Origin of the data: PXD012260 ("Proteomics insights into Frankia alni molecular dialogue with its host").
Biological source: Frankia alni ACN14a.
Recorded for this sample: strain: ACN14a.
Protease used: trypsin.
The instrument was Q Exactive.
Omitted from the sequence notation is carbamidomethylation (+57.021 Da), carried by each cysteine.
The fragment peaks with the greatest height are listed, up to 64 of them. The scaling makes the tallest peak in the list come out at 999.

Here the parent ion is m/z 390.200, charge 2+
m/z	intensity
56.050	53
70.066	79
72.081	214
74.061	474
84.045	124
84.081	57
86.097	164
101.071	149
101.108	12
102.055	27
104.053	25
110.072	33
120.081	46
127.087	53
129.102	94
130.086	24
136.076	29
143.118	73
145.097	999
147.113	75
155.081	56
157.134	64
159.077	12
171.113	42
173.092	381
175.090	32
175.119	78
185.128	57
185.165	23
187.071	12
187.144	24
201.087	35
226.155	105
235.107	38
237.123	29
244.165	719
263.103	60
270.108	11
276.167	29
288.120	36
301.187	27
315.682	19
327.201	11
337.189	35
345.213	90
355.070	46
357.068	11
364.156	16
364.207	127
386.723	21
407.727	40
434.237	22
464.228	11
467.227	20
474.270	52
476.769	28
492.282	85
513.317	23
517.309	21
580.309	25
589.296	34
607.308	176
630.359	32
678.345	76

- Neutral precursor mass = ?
  778.385 Da [(m/z − 1.00728) × 2].

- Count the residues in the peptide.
  Peptide length = 7 residues.

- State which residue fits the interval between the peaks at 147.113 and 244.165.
  The gap equals 97.052 and corresponds to proline (P), which has a residue mass of 97.053.

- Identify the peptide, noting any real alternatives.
  TADFTPK [99%]

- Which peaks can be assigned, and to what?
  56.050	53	?
70.066	79	immonium P
72.081	214	?
74.061	474	a1
84.045	124	?
84.081	57	immonium K-NH3
86.097	164	?
101.071	149	?
101.108	12	immonium K
102.055	27	?
104.053	25	?
110.072	33	?
120.081	46	immonium F
127.087	53	?
129.102	94	y1-H2O
130.086	24	y1-NH3
136.076	29	?
143.118	73	?
145.097	999	a2
147.113	75	y1
155.081	56	b2-H2O
157.134	64	?
159.077	12	int(AD-CO)
171.113	42	?
173.092	381	b2
175.090	32	?
175.119	78	?
185.128	57	?
185.165	23	?
187.071	12	int(AD)
187.144	24	?
201.087	35	?
226.155	105	y2-H2O
235.107	38	int(DF-CO)
237.123	29	?
244.165	719	y2
263.103	60	int(DF)
270.108	11	b3-H2O
276.167	29	?
288.120	36	b3
301.187	27	?
315.682	19	?
327.201	11	y3-H2O
337.189	35	?
345.213	90	y3
355.070	46	?
357.068	11	?
364.156	16	?
364.207	127	?
386.723	21	?
407.727	40	?
434.237	22	?
464.228	11	?
467.227	20	?
474.270	52	y4-H2O
476.769	28	?
492.282	85	y4
513.317	23	?
517.309	21	?
580.309	25	?
589.296	34	y5-H2O
607.308	176	y5
630.359	32	?
678.345	76	y6

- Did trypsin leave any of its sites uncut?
  No missed sites.

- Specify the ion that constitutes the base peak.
  For m/z 145.097, the assignment is a2: the first 2 residues (TA), charge 1+, minus CO.

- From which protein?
  ABC transporter substrate-binding protein (FRAAL1144, Q0RRL1), residues 242 to 248.